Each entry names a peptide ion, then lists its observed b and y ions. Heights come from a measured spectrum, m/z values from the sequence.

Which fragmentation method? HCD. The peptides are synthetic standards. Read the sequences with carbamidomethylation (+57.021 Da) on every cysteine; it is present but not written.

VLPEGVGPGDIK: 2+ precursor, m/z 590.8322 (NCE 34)
147.113	200	y1
213.160	170	b2
260.197	460	y2
375.224	30	y3
432.245	20	y4
484.756	999	y10²⁺
496.277	20	b5
529.298	290	y5
541.298	30	y11²⁺
586.320	719	y6
685.388	120	y7
742.409	869	y8
871.452	450	y9
968.505	599	y10

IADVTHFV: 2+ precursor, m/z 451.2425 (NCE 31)
118.086	60	y1
185.128	629	b2
265.155	160	y2
300.155	220	b3
402.214	999	y3
503.261	470	y4
602.330	250	y5
717.357	719	y6
788.394	969	y7

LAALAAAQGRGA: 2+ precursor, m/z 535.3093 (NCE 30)
147.076	10	y2
185.128	559	b2
256.166	859	b3
303.178	20	y3
351.188	30	y8²⁺
360.199	160	y4
369.250	140	b4
407.730	40	y9²⁺
440.287	110	b5
443.249	10	y10²⁺
488.258	200	y5
511.324	50	b6
559.295	470	y6
582.361	20	b7
630.332	819	y7
701.369	999	y8
710.420	10	b8
814.453	290	y9
885.490	340	y10
956.527	90	y11

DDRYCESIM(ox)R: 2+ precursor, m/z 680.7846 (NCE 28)
175.119	130	y1
231.061	20	b2
322.154	10	y2
387.162	50	b3
463.669	20	b7²⁺
522.270	80	y4
550.226	10	b4
565.758	390	y8²⁺
623.271	999	y9²⁺
651.313	30	y5
710.256	10	b5
811.344	50	y6
839.299	90	b6
926.331	40	b7
974.407	40	y7
1039.415	80	b8
1186.450	40	b9

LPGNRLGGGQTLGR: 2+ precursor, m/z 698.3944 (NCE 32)
175.119	688	y1
211.144	89	b2
232.140	200	y2
345.224	89	y3
446.272	44	y4
475.762	67	b10²⁺
526.286	200	b11²⁺
538.310	400	b5
564.815	155	y11²⁺
582.828	67	b12²⁺
593.326	355	y12²⁺
631.352	67	y6
641.852	488	y13²⁺
688.374	178	y7
745.395	843	y8
858.479	999	y9
950.517	200	b10
1051.564	311	b11
1164.648	67	b12
1221.670	444	b13

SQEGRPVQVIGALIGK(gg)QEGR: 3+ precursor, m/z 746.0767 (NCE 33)
175.119	50	y1
216.098	110	b2
232.140	90	y2
361.183	50	y3
366.193	30	y5²⁺
394.704	30	y6²⁺
441.725	300	b8²⁺
451.246	130	y7²⁺
489.242	100	y4
491.259	300	b9²⁺
507.788	30	y8²⁺
543.307	30	y9²⁺
547.801	60	b10²⁺
558.263	80	b5
571.817	30	y10²⁺
576.312	310	b11²⁺
611.831	230	b12²⁺
628.359	30	y11²⁺
668.373	30	b13²⁺
731.379	120	y5
754.384	80	b7
788.401	999	y6
882.443	260	b8
901.485	559	y7
946.545	70	y17²⁺
981.511	320	b9
1003.045	20	b18²⁺
1011.066	140	y18²⁺
1014.569	200	y8
1085.606	100	y9
1094.595	100	b10
1142.628	519	y10
1151.617	80	b11
1222.654	160	b12
1255.712	120	y11
1335.738	140	b13